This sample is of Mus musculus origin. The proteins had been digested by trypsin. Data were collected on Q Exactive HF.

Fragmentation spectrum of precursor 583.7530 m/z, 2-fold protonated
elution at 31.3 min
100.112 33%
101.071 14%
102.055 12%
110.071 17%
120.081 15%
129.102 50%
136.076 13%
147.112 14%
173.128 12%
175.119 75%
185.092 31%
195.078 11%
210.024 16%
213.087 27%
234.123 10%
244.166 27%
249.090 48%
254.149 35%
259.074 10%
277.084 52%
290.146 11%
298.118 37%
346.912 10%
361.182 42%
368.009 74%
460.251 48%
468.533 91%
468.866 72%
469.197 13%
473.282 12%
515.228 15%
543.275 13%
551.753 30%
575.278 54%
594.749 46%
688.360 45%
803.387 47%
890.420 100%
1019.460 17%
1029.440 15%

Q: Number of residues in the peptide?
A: 10 residues.

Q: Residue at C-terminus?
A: Arginine, i.e. R.

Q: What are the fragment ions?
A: 890.420 -> y8, 175.119 -> y1, 575.278 -> y5, 277.084 -> b2, 460.251 -> y4, 249.090 -> a2, 803.387 -> y7, 688.360 -> y6, 361.182 -> y3, 551.753 -> p-64(2+), 213.087 -> b2-64, 1019.460 -> y9, 102.055 -> imm. E, 290.146 -> y2, 259.074 -> b2-18

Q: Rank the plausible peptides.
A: M[+15.9949]ESDLDVADR [0.99]

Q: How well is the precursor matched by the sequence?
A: The expected m/z is 583.7533, making the error -0.6 ppm.